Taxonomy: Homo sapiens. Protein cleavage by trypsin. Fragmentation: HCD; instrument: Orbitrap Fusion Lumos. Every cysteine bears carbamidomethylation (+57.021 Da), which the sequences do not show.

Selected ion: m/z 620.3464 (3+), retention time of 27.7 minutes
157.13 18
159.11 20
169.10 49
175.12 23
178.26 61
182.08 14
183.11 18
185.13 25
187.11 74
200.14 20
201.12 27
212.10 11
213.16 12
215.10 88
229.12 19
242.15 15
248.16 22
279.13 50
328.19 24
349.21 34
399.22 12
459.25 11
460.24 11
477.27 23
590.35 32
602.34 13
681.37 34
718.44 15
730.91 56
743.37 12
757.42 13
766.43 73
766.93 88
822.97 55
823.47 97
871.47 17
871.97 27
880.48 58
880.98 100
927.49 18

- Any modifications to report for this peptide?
  No reportable modification.

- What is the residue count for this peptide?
  The peptide is 17 residues long.

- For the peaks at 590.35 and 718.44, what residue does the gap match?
  Difference 128.09, in line with lysine (K) (residue mass 128.09).

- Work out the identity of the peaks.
  248.16,y2 +TK
349.21,y3 +T
477.27,y4 +Q
590.35,y5 +L
718.44,y6 +K
681.37,y12 2+
730.91,y13 2+ +V
766.43,y14 2+ +A
822.97,y15 2+ +L
880.48,y16 2+ +D
215.10,b2 +VD
328.19,b3 +L
399.22,b4 +A
459.25,y4-H2O
460.24,y4-NH3
757.42,y14-H2O 2+
871.47,y16-H2O 2+
871.97,y16-NH3 2+
187.11,a2
157.13,internal LA-CO
183.11,internal VT-H2O
185.13,internal LA
200.14,internal AK
201.12,internal VT
229.12,internal DL
242.15,internal LQ
766.93,y14 2+ M+1
823.47,y15 2+ M+1
880.98,y16 2+ M+1

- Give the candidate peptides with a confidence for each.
  VDLAVTRDEAAKLQTTK
Chance of being right: 99%

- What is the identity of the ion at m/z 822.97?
  The annotation at m/z 822.97 is y15 2+, which stands for the last 15 residues (LAVTRDEAAKLQTTK), charge 2+.

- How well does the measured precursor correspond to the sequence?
  The error is +0.7 ppm, given a calculated m/z of 620.3459.

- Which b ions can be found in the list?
  b2, b3 and b4.